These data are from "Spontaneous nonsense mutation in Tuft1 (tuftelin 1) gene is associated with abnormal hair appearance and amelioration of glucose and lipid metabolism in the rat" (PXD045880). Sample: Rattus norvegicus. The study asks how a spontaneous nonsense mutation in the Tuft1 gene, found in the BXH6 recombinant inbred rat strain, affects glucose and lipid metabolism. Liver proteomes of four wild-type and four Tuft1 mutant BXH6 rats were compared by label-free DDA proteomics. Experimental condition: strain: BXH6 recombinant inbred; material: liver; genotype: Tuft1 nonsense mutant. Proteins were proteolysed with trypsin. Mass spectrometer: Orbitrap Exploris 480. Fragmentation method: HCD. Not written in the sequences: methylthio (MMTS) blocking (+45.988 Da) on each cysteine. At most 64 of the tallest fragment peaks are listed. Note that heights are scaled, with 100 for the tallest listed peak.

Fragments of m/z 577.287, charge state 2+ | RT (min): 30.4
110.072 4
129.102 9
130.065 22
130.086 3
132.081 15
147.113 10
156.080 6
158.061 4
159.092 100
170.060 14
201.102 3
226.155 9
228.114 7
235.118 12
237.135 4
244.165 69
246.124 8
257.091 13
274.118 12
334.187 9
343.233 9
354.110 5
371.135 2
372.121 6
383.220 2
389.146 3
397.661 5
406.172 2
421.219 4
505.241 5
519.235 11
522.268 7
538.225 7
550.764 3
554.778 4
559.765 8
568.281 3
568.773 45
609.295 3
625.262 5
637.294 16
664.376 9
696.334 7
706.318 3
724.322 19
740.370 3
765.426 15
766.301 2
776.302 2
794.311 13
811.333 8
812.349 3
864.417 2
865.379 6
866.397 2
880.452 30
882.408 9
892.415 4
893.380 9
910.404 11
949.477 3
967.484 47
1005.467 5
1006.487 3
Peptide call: WSDTSPHVPK
Estimated confidence: confident, 99%
Next best: none
Modifications: none
Molecular formula: C52H76N14O16
Monoisotopic mass: 1152.5564 Da
Intensity explained: 64%
Backbone bonds with an ion: 7 of 9
Protein: Plasminogen (Plg, Q01177)
Location: 127-136
Precursor neutral mass: 1152.559 Da
Matched peaks: 110.07 Imm-H | 129.10 y1-H2O | 130.09 y1-NH3 | 147.11 y1 | 159.09 Imm-W | 226.16 y2-H2O | 235.12 PH internal | 237.14 HV internal | 244.17 y2 | 246.12 a2 | 274.12 b2 | 334.19 PHV internal | 343.23 y3 | 371.14 b3-H2O | 383.22 y7^2 | 389.15 b3 | 406.17 b7^2 | 421.22 SPHV internal | 568.28 precursor-H2O^2 | 568.77 precursor-NH3^2 | 664.38 y6 | 765.43 y7 | 811.33 b7 | 880.45 y8 | 882.41 a8 | 910.40 b8 | 949.48 y9-H2O | 967.48 y9